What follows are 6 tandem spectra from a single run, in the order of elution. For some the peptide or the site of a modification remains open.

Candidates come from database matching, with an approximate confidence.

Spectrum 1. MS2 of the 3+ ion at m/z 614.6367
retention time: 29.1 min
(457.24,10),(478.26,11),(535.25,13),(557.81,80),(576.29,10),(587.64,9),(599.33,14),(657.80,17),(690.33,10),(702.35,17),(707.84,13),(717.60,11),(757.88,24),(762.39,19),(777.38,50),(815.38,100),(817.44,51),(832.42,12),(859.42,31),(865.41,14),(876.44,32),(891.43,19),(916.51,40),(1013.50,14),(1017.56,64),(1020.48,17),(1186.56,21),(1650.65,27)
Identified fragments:
535.25 y5
777.38 y7
876.44 y8
1013.50 y9
657.80 y12²⁺
815.38 y15²⁺
859.42 y8-NH3
Peptide matches:
1) IVDTVEGDHVLETDSGR, 90%
Chemical formula: C76H124N22O31; Mass error: +4.3 ppm; Backbone bonds with an ion: 6 of 16; Stretches of unproven order: I1-V2, D3-V5, E6-D8, L11-E12, T13-R17

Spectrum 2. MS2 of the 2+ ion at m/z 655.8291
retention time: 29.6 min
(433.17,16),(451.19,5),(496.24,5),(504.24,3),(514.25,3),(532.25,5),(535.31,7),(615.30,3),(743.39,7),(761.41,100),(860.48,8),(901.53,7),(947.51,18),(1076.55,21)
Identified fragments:
535.31 y5
761.41 y7
860.48 y8
947.51 y9
1076.55 y10
451.19 b4
743.39 y7-H2O
433.17 b4-H2O
532.25 b5-H2O
615.30 int. PESSIT
Peptide matches:
1) SFESVPESSITK, 90%
Chemical formula: C57H91N13O22; Mass error: +2.7 ppm; Backbone bonds with an ion: 5 of 11; Stretches of unproven order: S1-F2, P6-E7, S8-K12

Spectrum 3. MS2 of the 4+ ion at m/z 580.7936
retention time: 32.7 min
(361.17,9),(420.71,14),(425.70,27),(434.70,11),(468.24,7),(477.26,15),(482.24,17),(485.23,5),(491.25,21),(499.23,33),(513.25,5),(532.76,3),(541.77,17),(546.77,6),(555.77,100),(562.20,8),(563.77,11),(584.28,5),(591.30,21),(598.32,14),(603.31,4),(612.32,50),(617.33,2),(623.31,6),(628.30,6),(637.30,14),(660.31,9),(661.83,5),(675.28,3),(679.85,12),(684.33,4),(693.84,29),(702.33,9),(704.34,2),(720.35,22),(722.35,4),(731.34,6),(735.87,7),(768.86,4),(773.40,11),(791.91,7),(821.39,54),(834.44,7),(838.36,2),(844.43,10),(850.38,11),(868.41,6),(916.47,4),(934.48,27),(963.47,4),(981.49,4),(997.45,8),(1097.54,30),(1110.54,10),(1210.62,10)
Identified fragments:
591.30 y5
720.35 y6
821.39 y7
934.48 y8
1097.54 y9
1210.62 y10
773.40 b7
844.43 b8
981.49 b9
491.25 b9²⁺
1110.54 b10
555.77 b10²⁺
612.32 b11²⁺
693.84 b12²⁺
702.33 y6-H2O
916.47 y8-H2O
661.83 y11-NH3²⁺
546.77 b10-H2O²⁺
603.31 b11-H2O²⁺
791.91 b14-H2O²⁺
Peptide matches:
1) IFSGRPDAHEIYITETDDIK, 90%
Chemical formula: C103H158N26O35; Mass error: +3.0 ppm; Backbone bonds with an ion: 9 of 19; Stretches of unproven order: I1-D7, T16-K20

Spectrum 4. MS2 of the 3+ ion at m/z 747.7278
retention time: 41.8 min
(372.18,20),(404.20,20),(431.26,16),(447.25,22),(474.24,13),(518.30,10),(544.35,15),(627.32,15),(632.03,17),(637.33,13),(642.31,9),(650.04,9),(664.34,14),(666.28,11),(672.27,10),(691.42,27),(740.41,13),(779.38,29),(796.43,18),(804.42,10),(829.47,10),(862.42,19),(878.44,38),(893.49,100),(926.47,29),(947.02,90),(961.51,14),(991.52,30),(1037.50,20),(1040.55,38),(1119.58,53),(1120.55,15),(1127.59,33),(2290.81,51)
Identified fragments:
474.24 y4
796.43 y7
893.49 y8
447.25 y8²⁺
1040.55 y9
1127.59 y10
947.02 y17²⁺
Peptide matches:
1) NSFPSLQNLLSFPPPKPSDR, 90%
Chemical formula: C102H157N27O30; Mass error: +1.2 ppm; Backbone bonds with an ion: 6 of 19; Stretches of unproven order: N1-F3, P4-L10, P14-K16, P17-R20

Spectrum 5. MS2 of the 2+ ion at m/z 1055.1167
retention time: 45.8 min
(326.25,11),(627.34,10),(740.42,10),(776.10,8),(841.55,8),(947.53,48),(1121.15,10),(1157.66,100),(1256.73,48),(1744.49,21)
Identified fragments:
947.53 y9
1157.66 y11
1256.73 y12
326.25 b3
Peptide matches:
1) ILVIEEGVVPIPIIGADAYK, 60%

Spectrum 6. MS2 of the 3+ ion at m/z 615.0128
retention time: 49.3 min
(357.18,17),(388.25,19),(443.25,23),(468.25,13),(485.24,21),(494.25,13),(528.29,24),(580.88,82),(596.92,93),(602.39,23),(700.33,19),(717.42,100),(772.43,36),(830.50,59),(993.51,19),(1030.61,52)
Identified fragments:
602.39 y5
717.42 y6
830.50 y7
1030.61 y9
357.18 b3
485.24 b4
700.33 b6
443.25 int. LIDT
Peptide matches:
1) DQLQQSLSLIDTLLQK, 90%
Chemical formula: C80H139N21O28; Mass error: +3.6 ppm; Backbone bonds with an ion: 7 of 15; Stretches of unproven order: D1-L3, Q5-S6, S8-L9, T12-K16

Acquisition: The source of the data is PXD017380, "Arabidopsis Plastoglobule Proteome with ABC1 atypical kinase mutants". Species: Arabidopsis thaliana. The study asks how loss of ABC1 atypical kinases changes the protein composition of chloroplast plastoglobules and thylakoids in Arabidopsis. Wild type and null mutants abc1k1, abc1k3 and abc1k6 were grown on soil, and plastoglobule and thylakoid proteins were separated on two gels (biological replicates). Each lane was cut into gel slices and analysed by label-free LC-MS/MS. The sample: strain: Col-0; time: 2.5 weeks growth; medium: soil, 16 hour photoperiod. Digestion enzyme: trypsin. Recorded on Q Exactive.